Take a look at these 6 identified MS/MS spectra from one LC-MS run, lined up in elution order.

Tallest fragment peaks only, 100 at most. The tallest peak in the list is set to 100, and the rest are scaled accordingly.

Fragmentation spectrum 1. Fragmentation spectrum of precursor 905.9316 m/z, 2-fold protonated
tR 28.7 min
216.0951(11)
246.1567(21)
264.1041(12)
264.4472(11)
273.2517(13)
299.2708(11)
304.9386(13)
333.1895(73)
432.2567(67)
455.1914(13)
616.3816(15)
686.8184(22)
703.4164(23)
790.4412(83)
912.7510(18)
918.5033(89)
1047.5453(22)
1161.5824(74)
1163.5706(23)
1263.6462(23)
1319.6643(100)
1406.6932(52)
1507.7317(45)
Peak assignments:
246.1567  y2
333.1895  y3
432.2567  y4
616.3816  y6
703.4164  y7
790.4412  y8
918.5033  y9
1047.5453  y10
1161.5824  y11
1319.6643  y13
1406.6932  y14
1507.7317  y15
Plausible peptides: {"SSQTSGTNEQSSAIVSAR selected as M+1": "fairly high, 90%"}
Molecular formula: C70H120N24O32; Order not shown by the fragments: S1-Q3, G6-T7, A13-I14, A17-R18

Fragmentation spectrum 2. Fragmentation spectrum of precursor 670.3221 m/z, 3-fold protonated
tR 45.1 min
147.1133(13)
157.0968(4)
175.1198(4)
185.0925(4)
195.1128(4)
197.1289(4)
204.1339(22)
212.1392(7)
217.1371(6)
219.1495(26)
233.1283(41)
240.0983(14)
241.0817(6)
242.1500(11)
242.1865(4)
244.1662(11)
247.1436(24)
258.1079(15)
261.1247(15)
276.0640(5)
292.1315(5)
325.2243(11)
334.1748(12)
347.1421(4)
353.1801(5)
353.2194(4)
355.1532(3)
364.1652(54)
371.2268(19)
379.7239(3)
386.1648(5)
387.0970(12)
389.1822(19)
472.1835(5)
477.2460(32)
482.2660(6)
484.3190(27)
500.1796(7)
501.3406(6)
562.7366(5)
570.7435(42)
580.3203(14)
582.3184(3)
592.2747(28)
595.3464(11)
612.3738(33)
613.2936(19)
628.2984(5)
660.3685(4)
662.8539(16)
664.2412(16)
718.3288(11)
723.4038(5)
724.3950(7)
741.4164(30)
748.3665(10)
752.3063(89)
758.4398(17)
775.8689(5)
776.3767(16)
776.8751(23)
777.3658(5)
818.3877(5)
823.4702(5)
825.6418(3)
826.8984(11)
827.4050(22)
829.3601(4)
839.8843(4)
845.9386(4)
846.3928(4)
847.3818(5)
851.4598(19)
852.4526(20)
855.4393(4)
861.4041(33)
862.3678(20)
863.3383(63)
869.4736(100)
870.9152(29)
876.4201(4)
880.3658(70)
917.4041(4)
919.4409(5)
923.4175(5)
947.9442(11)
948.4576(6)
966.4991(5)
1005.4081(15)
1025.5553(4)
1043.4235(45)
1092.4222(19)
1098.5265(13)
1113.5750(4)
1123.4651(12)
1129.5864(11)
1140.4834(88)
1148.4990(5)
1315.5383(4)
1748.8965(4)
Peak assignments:
147.1133  y1
204.1339  y2
233.1283  internal PY-CO
240.0983  internal QE-H2O
242.1500  internal LQ
242.1865  b2
258.1079  internal QE
261.1247  internal PY
276.0640  internal C[Carbamidomethyl]D
292.1315  internal YQ
347.1421  y3-NH3
353.2194  b3-H2O
364.1652  y3
371.2268  b3
386.1648  internal QEQ
389.1822  internal QPY
477.2460  y4
484.3190  b4
570.7435  y9++
592.2747  y5
595.3464  b5-NH3
612.3738  b5
664.2412  internal PYQC[Carbamidomethyl]D
723.4038  b6-H2O
724.3950  b6-NH3
741.4164  b6
752.3063  y6
851.4598  b7-H2O
852.4526  b7-NH3
862.3678  y7-H2O
863.3383  y7-NH3
869.4736  b7
880.3658  y7
923.4175  b15-NH3++
1043.4235  y8
1123.4651  y9-NH3
1129.5864  b9
1140.4834  y9
Plausible peptides: {"KIELQEQPYQC[Carbamidomethyl]DIC[Carbamidomethyl]GK": "high, 99%"}
Molecular formula: C85H137N23O29S2; Order not shown by the fragments: K1-I2

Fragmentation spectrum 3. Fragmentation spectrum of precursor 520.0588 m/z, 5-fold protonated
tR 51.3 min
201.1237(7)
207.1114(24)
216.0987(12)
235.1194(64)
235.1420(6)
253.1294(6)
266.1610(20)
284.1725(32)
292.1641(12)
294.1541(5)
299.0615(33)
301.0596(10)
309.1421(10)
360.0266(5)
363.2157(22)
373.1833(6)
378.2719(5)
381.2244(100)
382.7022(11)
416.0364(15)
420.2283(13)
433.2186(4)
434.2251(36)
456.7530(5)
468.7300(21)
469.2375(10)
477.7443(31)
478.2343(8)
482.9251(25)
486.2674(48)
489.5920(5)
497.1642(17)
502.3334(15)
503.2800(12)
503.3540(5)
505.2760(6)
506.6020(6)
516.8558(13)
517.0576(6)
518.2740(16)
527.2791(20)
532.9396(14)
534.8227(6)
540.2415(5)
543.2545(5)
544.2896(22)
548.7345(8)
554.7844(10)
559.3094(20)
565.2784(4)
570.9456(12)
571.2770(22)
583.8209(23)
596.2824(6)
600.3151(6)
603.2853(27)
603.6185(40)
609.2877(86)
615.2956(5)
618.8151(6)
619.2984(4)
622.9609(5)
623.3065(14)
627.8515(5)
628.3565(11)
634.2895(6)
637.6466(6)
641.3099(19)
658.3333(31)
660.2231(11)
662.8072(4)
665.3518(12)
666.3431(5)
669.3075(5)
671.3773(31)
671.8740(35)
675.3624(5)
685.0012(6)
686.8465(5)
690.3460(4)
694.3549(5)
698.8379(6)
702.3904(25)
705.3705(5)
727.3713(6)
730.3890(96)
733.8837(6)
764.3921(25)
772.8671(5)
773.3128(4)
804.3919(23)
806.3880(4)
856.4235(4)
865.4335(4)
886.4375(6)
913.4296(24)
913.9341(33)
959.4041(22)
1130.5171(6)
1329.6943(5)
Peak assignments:
235.1194  internal PH
266.1610  y2-H2O
284.1725  y2
292.1641  b5++
363.2157  y3-H2O
373.1833  b3
381.2244  y3
434.2251  b7++
469.2375  b4-NH3
477.7443  b8++
486.2674  b4
489.5920  b12+++
497.1642  internal HEDD
518.2740  b9-H2O++
527.2791  b9++
543.2545  internal IYHE
544.2896  y4
570.9456  b14+++
571.2770  b14+++ iso1
583.8209  b10++
609.2877  b15+++
622.9609  y15+++
634.2895  y10++
641.3099  y5-NH3
658.3333  y5
665.3518  b11++
685.0012  b17+++
702.3904  a6
730.3890  b6
733.8837  b12++
886.4375  y7
913.4296  b15++
913.9341  b15++ iso1
1130.5171  y9
1329.6943  b11
Plausible peptides: {"DRTLPFHSVIYHEDDINYPHK": "high, 99%"}
Molecular formula: C118H170N32O35; Order not shown by the fragments: D1-T3, E13-D14, H20-K21

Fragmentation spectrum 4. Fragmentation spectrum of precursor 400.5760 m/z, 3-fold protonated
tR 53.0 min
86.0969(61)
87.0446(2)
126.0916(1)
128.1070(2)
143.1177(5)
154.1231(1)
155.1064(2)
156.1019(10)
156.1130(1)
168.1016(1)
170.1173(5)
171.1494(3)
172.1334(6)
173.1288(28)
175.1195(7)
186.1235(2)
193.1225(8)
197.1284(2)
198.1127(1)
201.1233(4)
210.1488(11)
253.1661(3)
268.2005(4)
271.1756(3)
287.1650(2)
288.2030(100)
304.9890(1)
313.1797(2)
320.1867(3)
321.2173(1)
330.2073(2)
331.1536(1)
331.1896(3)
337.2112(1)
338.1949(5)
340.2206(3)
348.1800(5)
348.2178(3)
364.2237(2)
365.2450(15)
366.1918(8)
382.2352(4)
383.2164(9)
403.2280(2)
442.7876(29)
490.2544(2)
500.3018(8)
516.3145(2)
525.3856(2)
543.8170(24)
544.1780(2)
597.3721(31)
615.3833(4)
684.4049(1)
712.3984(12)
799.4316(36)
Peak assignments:
86.0969  imm L/I
173.1288  a2
175.1195  y1
201.1233  b2
271.1756  y2-NH3
288.2030  y2
403.2280  y3
442.7876  y7++
500.3018  y8++
516.3145  y4
543.8170  y9++
597.3721  y5-H2O
615.3833  y5
684.4049  b6
Plausible peptides: {"LSDLRVIDLR": "high, 99%"}
Molecular formula: C52H94N16O16; Order not shown by the fragments: L4-R5

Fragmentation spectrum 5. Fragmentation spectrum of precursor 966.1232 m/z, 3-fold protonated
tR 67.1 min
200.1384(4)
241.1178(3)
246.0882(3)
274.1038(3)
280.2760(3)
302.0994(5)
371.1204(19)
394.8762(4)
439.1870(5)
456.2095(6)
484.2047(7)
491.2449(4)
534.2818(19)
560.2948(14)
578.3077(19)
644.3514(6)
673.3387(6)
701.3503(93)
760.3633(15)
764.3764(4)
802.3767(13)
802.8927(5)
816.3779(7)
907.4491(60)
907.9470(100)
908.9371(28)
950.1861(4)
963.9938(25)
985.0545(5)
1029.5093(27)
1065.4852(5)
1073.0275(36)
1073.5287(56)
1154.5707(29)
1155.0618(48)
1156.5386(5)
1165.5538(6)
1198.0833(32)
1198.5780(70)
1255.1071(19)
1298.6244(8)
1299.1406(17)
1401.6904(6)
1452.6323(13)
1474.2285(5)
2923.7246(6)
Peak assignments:
274.1038  a3
302.0994  b3
371.1204  b4-H2O
484.2047  b5-H2O
644.3514  y5
701.3503  y13++
802.3767  y15++
907.4491  y17++
907.9470  y17++ iso1
963.9938  y18++
1029.5093  y19++
1073.0275  y20++
1073.5287  y20++ iso1
1154.5707  y21++
1198.0833  y22++
1198.5780  y22++ iso1
1401.6904  y13
Plausible peptides: {"DGESLSYSMLPLSDGPEGSSSRPQMIR": "fairly high, 90%"}
Molecular formula: C120H194N34O45S2; Order not shown by the fragments: D1-E3, S4-L5, P11-L12, S13-D14, G15-R22, P23-R27

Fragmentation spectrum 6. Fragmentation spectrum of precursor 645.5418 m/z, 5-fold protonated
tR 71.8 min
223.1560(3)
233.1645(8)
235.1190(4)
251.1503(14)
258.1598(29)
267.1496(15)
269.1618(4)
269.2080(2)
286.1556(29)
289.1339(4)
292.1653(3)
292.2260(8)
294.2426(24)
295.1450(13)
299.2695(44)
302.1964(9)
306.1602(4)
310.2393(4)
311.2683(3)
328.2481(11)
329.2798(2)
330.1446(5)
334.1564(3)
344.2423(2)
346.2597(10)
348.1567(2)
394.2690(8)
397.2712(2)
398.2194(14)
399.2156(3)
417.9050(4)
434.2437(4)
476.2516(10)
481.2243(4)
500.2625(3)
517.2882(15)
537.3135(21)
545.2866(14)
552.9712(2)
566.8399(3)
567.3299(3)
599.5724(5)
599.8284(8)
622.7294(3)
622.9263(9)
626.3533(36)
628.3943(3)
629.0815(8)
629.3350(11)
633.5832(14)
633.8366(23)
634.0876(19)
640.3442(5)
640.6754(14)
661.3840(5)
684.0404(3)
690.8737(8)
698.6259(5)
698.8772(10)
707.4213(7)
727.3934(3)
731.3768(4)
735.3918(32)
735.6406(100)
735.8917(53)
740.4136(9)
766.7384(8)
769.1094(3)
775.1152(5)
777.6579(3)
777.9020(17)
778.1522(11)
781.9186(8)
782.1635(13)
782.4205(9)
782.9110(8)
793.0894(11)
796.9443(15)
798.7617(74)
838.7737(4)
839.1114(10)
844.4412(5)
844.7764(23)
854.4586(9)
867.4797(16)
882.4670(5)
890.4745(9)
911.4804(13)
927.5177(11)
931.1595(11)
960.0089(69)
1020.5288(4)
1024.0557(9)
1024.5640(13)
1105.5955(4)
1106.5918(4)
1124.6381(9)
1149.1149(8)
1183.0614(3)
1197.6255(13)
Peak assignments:
258.1598  a2
286.1556  b2
330.1446  internal PSY-H2O
348.1567  internal PSY
398.2194  internal FLH
417.9050  y10+++
434.2437  y7++
476.2516  internal PSYK
481.2243  internal WFF
545.2866  internal FFLH
626.3533  y10++
640.3442  y16+++
690.8737  y11++
740.4136  y12++
796.9443  y13++
798.7617  y20+++
844.4412  y21+++
854.4586  y14++
867.4797  y7
911.4804  y15++
931.1595  y23+++
960.0089  y16++
1024.0557  y17++
1024.5640  y17++ iso1
1105.5955  y18++
1149.1149  y19++
1197.6255  y20++
Plausible peptides: {"VWFFLHPSYKPNDLVEVREPPFHLTR": "high, 99%"}
Molecular formula: C155H223N39O37; Order not shown by the fragments: V1-W2, F4-L5, V17-E19, P20-R26

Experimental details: The analysed material came from Homo sapiens. Experimental condition: strain: U2OS; treatment: untreated; time: 0 h; extract: His10-SUMO-2 conjugate purification (denaturing). Proteolytic enzyme: trypsin. MS/MS fragmentation: HCD.